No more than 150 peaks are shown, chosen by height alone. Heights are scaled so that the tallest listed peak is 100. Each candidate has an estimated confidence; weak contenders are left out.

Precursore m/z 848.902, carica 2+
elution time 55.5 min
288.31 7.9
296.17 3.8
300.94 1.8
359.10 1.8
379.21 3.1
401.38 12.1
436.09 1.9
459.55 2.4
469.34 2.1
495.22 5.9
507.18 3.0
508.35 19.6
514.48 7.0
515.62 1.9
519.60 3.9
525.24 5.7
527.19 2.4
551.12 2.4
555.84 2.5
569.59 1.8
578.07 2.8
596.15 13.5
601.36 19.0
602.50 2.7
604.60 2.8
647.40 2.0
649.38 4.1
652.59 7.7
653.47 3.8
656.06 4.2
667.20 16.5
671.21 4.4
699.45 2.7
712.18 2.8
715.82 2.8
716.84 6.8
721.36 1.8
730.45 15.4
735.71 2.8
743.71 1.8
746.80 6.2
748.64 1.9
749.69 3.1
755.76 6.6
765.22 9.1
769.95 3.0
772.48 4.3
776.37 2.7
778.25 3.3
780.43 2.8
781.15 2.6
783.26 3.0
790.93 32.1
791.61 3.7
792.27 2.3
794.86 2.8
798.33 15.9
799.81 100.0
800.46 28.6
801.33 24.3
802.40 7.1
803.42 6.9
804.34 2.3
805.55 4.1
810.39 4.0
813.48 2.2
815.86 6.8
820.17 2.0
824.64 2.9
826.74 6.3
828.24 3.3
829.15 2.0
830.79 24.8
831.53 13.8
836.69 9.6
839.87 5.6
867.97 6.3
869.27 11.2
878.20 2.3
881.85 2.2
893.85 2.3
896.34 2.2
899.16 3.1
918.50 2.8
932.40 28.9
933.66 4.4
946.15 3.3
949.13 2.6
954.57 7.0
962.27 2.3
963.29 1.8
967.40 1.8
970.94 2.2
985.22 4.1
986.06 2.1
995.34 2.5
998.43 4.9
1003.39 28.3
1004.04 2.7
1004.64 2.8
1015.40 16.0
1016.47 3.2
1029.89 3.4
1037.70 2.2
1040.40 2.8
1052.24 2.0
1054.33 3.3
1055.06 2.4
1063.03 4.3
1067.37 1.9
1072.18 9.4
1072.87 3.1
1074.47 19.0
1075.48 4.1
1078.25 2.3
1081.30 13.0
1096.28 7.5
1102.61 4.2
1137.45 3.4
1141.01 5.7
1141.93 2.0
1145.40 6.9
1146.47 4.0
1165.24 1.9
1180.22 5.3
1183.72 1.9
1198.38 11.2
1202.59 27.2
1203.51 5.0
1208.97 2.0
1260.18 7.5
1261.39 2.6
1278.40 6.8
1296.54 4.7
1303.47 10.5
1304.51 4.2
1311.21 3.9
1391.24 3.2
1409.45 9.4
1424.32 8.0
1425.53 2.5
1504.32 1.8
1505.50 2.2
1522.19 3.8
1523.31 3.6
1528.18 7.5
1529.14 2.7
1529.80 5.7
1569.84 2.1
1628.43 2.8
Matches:
- S[+79.9663]PETGAAAMAESIIIR [99%]
Calculated monoisotopic mass: 1695.7903 Da | Share of listed intensity explained: 42% | Backbone bonds with an ion: 11 of 15 | From protein: Nuclear protein localization protein 4 homolog (Nploc4, A0A991EQV5) | Species: Mus musculus | Neutral mass: 1695.789 Da | Residues the ladder does not order: P2-E3, G5-A6, S12-I13, I15-R16
Peaks accounted for: b_3-98 at 296.17, y_3 at 401.38, b_6-98 at 525.24, b_7-98 at 596.15, y_5 at 601.36, y_5 isotope at 602.50, b_8-98 at 667.20, y_6 at 730.45, b_8 at 765.22, b_9-98 at 798.33, precursor-98^2 at 799.81, b_10-98 at 869.27, b_9-18 at 878.20, b_9 at 896.34, y_8 at 932.40, b_11-98 at 998.43, y_9 at 1003.39, y_10 at 1074.47, y_10 isotope at 1075.48, b_11-18 at 1078.25, b_11 at 1096.28, b_13-98 at 1198.38, y_12 at 1202.59, y_12 isotope at 1203.51, b_13-18 at 1278.40, b_13 at 1296.54, y_13 at 1303.47, y_13 isotope at 1304.51, b_14 at 1409.45, y_15 at 1529.80

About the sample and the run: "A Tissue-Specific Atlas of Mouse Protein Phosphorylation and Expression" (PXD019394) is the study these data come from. The biological material was derived from Mus musculus. Conditions of this sample: run type: fraction series; material: testis; extract: phosphopeptides, SCX-IMAC enrichment; fraction: 3. Proteolysis was carried out with trypsin. Acquired on LTQ Orbitrap with CID. MS2 resolution: low (0.5 m/z tolerance).